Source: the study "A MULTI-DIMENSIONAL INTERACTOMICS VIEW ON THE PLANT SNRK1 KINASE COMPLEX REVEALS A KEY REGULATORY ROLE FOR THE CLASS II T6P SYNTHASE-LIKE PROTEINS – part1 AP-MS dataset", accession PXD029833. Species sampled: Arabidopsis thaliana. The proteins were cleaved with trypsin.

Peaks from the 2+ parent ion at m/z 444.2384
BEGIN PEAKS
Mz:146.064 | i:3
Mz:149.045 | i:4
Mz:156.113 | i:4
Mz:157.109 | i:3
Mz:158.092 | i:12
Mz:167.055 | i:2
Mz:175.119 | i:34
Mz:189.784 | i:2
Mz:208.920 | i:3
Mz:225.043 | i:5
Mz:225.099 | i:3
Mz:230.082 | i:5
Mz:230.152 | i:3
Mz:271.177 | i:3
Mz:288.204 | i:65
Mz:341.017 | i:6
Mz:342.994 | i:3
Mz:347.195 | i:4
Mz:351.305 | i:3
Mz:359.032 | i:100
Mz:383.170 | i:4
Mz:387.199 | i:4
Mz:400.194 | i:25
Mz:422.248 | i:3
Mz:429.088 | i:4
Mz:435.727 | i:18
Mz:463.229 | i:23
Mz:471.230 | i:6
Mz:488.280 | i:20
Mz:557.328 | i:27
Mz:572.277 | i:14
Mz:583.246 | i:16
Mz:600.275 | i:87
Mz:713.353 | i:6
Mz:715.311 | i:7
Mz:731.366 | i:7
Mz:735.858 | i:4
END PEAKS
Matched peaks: y_1-H2O (157.11) | y_1-NH3 (158.09) | y_1 (175.12) | y_2-NH3 (271.18) | y_2 (288.20) | b_3-NH3 (383.17) | b_3 (400.19) | p-NH3^2 (435.73) | b_4 (471.23) | y_4 (488.28) | a_5 (572.28) | b_5-NH3 (583.25) | b_5 (600.28) | b_6 (713.35) | y_6 (731.37)
Best hit: RQDAEIR (prob. 99%)
PTMs: none | Elemental formula: C35H62N14O13 | Calculated mass: 886.4621 Da | Cleavages seen: 5 of 6 | From protein: Protein FLX-like 3 (FLXL3, Q9C717) | Location: 54-60 | Neutral mass: 886.462 Da | Order not shown by the fragments: Q2-D3